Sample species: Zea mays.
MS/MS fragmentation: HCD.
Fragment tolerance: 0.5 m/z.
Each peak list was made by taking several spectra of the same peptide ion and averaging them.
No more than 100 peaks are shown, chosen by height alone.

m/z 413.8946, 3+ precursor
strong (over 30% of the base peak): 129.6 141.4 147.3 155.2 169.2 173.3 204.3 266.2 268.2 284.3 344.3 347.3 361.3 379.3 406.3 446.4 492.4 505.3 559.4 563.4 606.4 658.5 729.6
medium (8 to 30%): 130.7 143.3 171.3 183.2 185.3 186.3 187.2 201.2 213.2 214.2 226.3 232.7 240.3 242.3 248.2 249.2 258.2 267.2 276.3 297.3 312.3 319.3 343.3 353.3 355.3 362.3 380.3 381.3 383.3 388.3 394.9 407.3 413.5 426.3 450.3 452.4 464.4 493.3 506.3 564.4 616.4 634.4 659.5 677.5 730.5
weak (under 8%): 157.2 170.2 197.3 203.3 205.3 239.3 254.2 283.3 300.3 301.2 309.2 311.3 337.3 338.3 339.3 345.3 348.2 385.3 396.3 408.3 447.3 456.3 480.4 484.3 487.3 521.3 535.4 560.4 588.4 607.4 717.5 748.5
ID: HQLIAATVSDGK (0.99)
Modified residues: none
Chemical formula: C53H90N16O18
Calculated mass: 1238.6619 Da
Share of listed intensity explained: 43%
Labelled peaks:
147.3	y1
186.3	y2-H2O
204.3	y2
248.2	b2-H2O
249.2	b2-NH3
266.2	b2
301.2	y3-H2O
319.3	y3
339.3	y7²⁺
361.3	b3-H2O
379.3	b3
380.3	b3 13C
388.3	y4-H2O
406.3	y4
407.3	y4 13C
464.4	a4
487.3	y5-H2O
492.4	b4
493.3	b4 13C
505.3	y5
506.3	y5 13C
563.4	b5
564.4	b5 13C
588.4	y6-H2O
606.4	y6
607.4	y6 13C
616.4	b6-H2O
634.4	b6
677.5	y7
717.5	b7-H2O
748.5	y8